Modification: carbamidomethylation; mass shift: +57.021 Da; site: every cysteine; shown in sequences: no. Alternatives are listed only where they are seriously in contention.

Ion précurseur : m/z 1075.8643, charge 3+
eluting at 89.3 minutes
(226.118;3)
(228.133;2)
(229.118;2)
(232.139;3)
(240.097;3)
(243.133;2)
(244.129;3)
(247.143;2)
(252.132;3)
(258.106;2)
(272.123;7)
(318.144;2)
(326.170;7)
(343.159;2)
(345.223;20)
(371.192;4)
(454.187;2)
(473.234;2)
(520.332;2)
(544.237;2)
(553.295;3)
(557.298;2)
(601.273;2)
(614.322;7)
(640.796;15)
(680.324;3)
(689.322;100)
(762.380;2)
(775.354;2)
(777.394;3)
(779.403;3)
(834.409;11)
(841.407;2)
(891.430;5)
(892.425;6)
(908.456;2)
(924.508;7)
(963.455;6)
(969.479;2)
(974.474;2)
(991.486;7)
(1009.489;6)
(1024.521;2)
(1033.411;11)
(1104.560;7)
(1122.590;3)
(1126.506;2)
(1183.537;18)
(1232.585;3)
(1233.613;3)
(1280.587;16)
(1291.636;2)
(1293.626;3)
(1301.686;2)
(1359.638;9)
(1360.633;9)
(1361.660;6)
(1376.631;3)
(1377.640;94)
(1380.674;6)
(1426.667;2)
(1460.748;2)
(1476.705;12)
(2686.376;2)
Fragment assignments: int(QV) 228.133, int(DL) 229.118, y2 232.139, int(EQ-H2O) 240.097, int(LE) 243.133, b2 247.143, int(PPG) 252.132, int(EQ) 258.106, int(VDG) 272.123, int(PGY) 318.144, int(PDL) 326.170, int(QVD) 343.159, y3 345.223, int(IEQ) 371.192, int(PPGYE) 544.237, y5 557.298, y6 614.322, y12++ 640.796, y13-H2O++ 680.324, y13++ 689.322, b7-NH3 762.380, y7 777.394, b7 779.403, y8 834.409, b8-NH3 891.430, b8-NH3 iso1 892.425, b8 908.456, y9 963.455, b9-H2O 991.486, b9 1009.489, b10-H2O 1104.560, b10 1122.590, y10 1126.506, y11 1183.537, b11-H2O 1233.613, y12 1280.587, y13-H2O 1359.638, y13-NH3 1360.633, b12-H2O 1361.660, y13 1377.640, b13-H2O 1460.748, y14 1476.705
Putative peptide: VFANSFLETIEQVDGVVPPGYEGYGPDLGR
Confidence: confident, 99%
Chemical formula: C147H217N35O47; Error: +1.4 ppm; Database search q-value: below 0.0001; Protein: NmrA-like domain-containing protein (PTTT1_LOCUS7629, A0A8J9S3J2); Location: 259-288; Species: Phaeodactylum tricornutum; Measured neutral mass: 3224.571 Da; Residues the ladder does not order: V1-F2, A3-L7, E11-V16, P26-D27, G29-R30

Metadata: The origin of the sample is Phaeodactylum tricornutum. Sample conditions: material: cells. Digestion enzyme: trypsin. Note that the instrument was Q Exactive Plus.